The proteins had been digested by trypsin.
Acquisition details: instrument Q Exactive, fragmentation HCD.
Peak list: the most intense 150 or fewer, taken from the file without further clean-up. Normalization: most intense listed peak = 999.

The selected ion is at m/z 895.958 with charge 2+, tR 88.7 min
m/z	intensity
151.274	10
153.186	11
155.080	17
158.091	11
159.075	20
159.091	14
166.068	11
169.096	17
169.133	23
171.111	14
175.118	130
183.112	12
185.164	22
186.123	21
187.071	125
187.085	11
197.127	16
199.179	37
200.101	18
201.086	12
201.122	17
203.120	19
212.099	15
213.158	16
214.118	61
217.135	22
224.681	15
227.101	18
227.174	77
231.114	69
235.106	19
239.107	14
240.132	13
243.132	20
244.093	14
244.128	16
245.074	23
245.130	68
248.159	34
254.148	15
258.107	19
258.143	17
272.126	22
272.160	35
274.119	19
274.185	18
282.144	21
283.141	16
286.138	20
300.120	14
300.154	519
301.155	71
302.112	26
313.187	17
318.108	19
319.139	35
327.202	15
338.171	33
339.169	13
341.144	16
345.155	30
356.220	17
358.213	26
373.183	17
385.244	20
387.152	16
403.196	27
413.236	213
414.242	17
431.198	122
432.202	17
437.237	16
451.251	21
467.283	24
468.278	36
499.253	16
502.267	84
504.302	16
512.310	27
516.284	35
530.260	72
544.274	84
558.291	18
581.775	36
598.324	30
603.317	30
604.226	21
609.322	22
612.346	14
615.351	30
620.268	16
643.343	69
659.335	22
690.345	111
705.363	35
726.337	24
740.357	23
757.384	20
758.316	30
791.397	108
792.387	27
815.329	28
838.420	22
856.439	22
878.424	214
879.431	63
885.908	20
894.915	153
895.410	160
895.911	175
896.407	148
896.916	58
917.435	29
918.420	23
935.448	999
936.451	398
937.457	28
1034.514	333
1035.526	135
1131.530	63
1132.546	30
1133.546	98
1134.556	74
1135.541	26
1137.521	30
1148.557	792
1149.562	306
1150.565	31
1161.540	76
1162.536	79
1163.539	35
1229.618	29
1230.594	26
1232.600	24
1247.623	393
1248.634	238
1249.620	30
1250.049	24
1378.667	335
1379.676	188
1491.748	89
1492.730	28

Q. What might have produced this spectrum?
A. GEILMVNVGSTSTGGNVR (0.99)

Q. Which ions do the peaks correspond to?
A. 175.118 y1, 274.185 y2, 502.267 y5, 603.317 y6, 690.345 y7, 791.397 y8, 878.424 y9, 935.448 y10, 1034.514 y11, 1148.557 y12, 1247.623 y13, 1378.667 y14, 1491.748 y15, 187.071 b2, 300.154 b3, 413.236 b4, 544.274 b5, 643.343 b6, 757.384 b7, 158.091 y1-NH3, 917.435 y10-H2O, 918.420 y10-NH3, 1131.530 y12-NH3, 1229.618 y13-H2O, 1230.594 y13-NH3, 282.144 b3-H2O, 740.357 b7-NH3, 159.075 a2, 272.160 a3, 385.244 a4, 516.284 a5, 615.351 a6, 186.123 int VN-CO, 199.179 int IL-CO, 203.120 int MV-CO, 214.118 int VN, 217.135 int LM-CO, 227.174 int IL, 231.114 int MV, 243.132 int EI, 244.128 int VGS, 245.130 int LM, 313.187 int VNV, 345.155 int MVN, 358.213 int ILM, 301.155 b3 isotope, 414.242 b4 isotope, 879.431 y9 isotope, 936.451 y10 isotope, 937.457 y10 2nd isotope, 1035.526 y11 isotope, 1149.562 y12 isotope, 1150.565 y12 2nd isotope, 1248.634 y13 isotope, 1379.676 y14 isotope

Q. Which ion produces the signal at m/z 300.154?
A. It is b3 at m/z 300.154: the first 3 residues (GEI), charge 1+.